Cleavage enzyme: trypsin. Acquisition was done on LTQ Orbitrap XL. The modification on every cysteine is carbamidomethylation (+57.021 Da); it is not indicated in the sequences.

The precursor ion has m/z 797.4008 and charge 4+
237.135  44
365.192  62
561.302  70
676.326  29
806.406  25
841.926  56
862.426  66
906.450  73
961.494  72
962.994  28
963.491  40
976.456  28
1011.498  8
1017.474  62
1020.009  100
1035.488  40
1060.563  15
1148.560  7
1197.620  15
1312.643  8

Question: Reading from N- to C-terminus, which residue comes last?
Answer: That is arginine (R).

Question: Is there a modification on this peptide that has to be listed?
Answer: The answer is no.

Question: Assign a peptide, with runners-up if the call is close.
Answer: {"VHQPVNTDGSINLEAWLDHVVSVDSALDR": "good", "VHQPVNTDGSINLEGWLEHVVSVDSALDR": "speculative"}

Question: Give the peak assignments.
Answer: y18 2+ = 1020.009, y16 2+ = 906.450, y9 = 961.494, y5 = 561.302, y8 = 862.426, b10-H2O = 1017.474, b3 = 365.192, y15 2+ = 841.926, b2 = 237.135, y17 2+ iso1 = 963.491, b10 = 1035.488, y6 = 676.326, y17 2+ = 962.994, y14 2+ = 806.406, y11 = 1197.620, y10 = 1060.563, y12 = 1312.643, y18-NH3 2+ = 1011.498, b11 = 1148.560